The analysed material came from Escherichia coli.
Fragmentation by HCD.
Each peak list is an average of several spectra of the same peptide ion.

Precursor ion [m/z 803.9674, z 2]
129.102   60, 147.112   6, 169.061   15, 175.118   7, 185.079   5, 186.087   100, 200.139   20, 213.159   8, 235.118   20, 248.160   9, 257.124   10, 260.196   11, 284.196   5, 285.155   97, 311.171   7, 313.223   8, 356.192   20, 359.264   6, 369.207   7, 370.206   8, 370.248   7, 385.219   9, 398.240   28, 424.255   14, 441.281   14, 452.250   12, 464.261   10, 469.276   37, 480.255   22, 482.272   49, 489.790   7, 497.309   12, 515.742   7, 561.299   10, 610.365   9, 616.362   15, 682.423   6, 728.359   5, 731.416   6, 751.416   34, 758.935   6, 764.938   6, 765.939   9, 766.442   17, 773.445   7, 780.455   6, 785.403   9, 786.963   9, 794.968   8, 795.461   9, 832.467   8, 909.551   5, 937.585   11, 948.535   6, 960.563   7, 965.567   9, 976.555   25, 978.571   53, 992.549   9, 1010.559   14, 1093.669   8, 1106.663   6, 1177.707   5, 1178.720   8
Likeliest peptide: GQVLAKPGTI[Dioxidation]KPHTK
P(correct): 99%
Monoisotopic mass: 1605.9202 Da
Intensity explained: 56%
Fragment matches: y1-H2O at 129.102, y1 at 147.112, b2-NH3 at 169.061, b2 at 186.087, internal AK at 200.139, internal VL at 213.159, internal PH at 235.118, y2 at 248.160, internal VLA at 284.196, b3 at 285.155, internal LAK at 313.223, a4 at 370.248, y3 at 385.219, b4 at 398.240, a5 at 441.281, b5-NH3 at 452.250, y4-H2O at 464.261, b5 at 469.276, y4 at 482.272, y5 at 610.365, p-H2O^2 at 794.968, p-H2O^2 isotope at 795.461, y9-H2O at 992.549, y9 at 1010.559